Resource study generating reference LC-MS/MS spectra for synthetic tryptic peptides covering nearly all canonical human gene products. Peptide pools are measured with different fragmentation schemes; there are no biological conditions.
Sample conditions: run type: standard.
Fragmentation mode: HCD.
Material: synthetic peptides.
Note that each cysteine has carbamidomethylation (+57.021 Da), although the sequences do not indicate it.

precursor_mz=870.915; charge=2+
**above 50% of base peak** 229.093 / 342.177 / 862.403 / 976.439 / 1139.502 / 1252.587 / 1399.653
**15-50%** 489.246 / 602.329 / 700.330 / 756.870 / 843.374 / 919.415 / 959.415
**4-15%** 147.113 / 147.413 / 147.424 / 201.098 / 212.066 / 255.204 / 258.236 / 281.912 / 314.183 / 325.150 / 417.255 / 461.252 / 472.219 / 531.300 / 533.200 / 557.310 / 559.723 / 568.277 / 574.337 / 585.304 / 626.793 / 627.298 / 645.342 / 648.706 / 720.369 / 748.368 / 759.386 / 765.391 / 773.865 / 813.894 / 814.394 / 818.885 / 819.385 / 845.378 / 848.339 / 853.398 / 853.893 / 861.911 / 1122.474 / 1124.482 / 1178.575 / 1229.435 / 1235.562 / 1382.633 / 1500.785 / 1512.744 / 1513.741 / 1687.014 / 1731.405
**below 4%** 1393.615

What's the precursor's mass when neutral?
1739.815 Da, where the mass equals 2 times (m/z − 1.00728).

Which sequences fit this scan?
NNIFLYGCNNNNRK
ID confidence: 99%

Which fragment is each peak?
ion	m/z
y(1)	147.113
y(3)	417.255
y(4)	531.300
y(5)	645.342
y(6)	759.386
y(7)	919.415
y(8)	976.439
y(9)	1139.502
y(10)	1252.587
y(10)++	626.793
y(11)	1399.653
y(11)++	700.330
y(12)	1512.744
y(12)++	756.870
y(13)++	813.894
b(2)	229.093
b(3)	342.177
b(4)	489.246
b(5)	602.329
b(6)	765.391
y(8)-NH3	959.415
y(9)-NH3	1122.474
y(10)-NH3	1235.562
y(11)-NH3	1382.633
b(2)-NH3	212.066
b(3)-NH3	325.150
b(4)-NH3	472.219
b(5)-NH3	585.304
b(6)-NH3	748.368
a(2)	201.098
a(3)	314.183
a(4)	461.252
a(5)	574.337
p-H2O++	861.911
p-NH3++	862.403
y(10)++ 13C	627.298
y(13)++ 13C	814.394
y(12) 13C	1513.741